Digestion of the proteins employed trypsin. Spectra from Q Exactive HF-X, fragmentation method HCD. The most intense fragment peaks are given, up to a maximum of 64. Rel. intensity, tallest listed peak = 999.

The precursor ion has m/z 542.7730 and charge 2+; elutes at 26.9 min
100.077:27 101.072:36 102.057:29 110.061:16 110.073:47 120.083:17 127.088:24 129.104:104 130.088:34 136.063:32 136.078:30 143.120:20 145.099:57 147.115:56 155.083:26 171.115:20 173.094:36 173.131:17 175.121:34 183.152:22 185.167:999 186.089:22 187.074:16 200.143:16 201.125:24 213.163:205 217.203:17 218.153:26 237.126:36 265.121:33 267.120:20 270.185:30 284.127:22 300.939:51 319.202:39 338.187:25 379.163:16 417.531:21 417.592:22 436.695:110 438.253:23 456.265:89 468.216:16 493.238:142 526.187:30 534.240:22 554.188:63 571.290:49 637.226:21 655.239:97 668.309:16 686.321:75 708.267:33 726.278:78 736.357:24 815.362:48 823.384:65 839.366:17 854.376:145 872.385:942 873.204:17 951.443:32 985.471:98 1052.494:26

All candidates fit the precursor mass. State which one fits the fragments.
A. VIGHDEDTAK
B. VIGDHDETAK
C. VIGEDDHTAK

Option C, VIGEDDHTAK.

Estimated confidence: 99%
Peaks accounted for:
185.17 a2
872.39 y8
213.16 b2
854.38 y8-H2O
493.24 y9 2+
436.70 y8 2+
129.10 y1-H2O
985.47 y9
456.27 y4
686.32 y6
145.10 internal TA-CO
147.12 y1
571.29 y5
815.36 y7
110.07 imm H
319.20 y3
173.09 internal TA
130.09 y1-NH3
270.19 b3
102.06 imm E
155.08 internal TA-H2O
218.15 y2
201.13 y2-NH3
438.25 y4-H2O
171.12 internal IG
143.12 internal IG-CO
187.07 internal GE
668.31 y6-H2O
200.14 y2-H2O